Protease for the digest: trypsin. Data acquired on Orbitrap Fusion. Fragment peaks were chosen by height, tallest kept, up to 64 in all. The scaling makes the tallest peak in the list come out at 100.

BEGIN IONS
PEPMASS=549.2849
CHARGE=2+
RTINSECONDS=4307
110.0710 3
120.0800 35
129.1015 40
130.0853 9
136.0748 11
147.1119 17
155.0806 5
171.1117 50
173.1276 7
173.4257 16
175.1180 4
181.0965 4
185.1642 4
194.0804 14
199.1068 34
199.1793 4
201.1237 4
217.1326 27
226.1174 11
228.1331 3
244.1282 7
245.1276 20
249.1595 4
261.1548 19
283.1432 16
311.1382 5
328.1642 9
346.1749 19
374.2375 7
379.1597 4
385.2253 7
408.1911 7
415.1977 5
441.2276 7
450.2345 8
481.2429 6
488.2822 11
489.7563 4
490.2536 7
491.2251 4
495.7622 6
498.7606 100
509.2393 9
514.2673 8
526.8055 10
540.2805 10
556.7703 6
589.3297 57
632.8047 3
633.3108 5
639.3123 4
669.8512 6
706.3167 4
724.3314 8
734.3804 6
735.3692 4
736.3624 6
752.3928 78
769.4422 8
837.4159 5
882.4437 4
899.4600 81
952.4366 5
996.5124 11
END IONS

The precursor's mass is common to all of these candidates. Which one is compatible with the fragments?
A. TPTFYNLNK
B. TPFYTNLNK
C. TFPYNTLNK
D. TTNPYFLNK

Option B, TPFYTNLNK.

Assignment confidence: 0.99
Matched peaks:
mz,ion
120.08,immonium F
129.10,y1-H2O+
130.09,y1-NH3+
136.07,immonium Y
147.11,y1+
171.11,a2+
181.10,b2-H2O+
199.11,b2+
217.13,internal PF-CO
228.13,internal NL
244.13,y2-NH3+
245.13,internal PF
261.15,y2+
283.14,internal FY-CO
311.14,internal FY
328.16,b3-H2O+
346.17,b3+
374.24,y3+
379.16,internal YTN
408.19,internal PFY
441.23,y7-H2O++
450.23,y7++
481.24,a4+
488.28,y4+
489.76,y8-H2O++
491.23,b4-H2O+
498.76,y8++
509.24,b4+
540.28,prec-H2O++
589.33,y5+
706.32,b6-H2O+
724.33,b6+
734.38,y6-H2O+
735.37,y6-NH3+
736.36,internal PFYTNL
752.39,y6+
837.42,b7+
899.46,y7+
996.51,y8+